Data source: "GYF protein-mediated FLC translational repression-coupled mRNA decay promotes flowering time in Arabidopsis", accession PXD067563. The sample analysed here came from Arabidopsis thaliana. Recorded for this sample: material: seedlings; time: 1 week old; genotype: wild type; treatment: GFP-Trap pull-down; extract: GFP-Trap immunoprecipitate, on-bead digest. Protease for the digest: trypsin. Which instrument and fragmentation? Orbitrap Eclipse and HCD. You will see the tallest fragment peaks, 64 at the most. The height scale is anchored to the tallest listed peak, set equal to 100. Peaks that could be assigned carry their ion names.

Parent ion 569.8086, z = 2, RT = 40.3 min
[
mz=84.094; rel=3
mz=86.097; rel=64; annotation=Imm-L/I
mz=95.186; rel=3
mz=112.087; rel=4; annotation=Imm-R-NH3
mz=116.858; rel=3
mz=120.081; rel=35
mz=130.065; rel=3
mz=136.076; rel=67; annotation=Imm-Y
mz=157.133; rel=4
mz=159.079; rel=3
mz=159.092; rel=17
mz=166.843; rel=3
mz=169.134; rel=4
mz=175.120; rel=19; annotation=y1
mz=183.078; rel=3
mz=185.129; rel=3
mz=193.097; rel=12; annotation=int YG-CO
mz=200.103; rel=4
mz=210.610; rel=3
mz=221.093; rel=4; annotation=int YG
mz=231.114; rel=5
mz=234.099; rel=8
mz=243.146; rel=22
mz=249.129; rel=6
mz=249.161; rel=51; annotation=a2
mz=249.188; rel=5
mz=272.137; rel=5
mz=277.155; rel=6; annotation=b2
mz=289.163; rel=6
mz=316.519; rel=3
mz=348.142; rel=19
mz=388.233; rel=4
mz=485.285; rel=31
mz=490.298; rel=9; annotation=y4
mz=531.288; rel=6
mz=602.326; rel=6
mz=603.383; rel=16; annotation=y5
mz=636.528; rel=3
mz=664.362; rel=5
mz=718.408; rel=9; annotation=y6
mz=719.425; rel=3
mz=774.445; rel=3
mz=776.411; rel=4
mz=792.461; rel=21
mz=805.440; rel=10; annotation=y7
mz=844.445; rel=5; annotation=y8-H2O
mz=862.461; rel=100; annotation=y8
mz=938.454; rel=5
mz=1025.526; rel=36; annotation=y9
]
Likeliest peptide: IYGSDITTLR (0.99)
Calculated mass: 1137.6030 Da
Matched intensity: 61%
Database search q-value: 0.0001
Order taken from the database: T7-L9